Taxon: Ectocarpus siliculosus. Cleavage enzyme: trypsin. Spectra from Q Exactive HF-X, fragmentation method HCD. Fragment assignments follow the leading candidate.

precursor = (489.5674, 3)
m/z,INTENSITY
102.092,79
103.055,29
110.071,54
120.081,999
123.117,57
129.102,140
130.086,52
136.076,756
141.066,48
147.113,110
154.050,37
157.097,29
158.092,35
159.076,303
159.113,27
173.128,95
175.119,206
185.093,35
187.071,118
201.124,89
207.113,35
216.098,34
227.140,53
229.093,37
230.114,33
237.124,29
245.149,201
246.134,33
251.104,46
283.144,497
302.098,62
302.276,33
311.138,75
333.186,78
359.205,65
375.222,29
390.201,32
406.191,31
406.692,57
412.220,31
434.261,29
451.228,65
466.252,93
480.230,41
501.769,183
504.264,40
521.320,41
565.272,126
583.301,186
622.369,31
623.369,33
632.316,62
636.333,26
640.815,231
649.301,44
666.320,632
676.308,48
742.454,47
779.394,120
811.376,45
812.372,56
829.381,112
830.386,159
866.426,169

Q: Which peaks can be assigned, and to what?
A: 175.12 (y1), 333.19 (y3), 359.21 (y6^2), 466.25 (y8^2), 501.77 (y9^2), 583.30 (y10^2), 640.82 (y11^2), 451.23 (y12^3), 187.07 (b2), 302.10 (b3), 158.09 (y1-NH3), 216.10 (y4-NH3^2), 159.08 (a2), 136.08 (Y immonium)

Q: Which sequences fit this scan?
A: DADYAVDRLDGTR (secure, 99%)
Further peaks fit a co-eluting peptide: LSFQEVEK, charge 2, m/z 490.26; its peaks: 147.11 (y1), 201.12 (b2), 375.22 (y3), 504.26 (y4), 779.39 (y6), 866.43 (y7)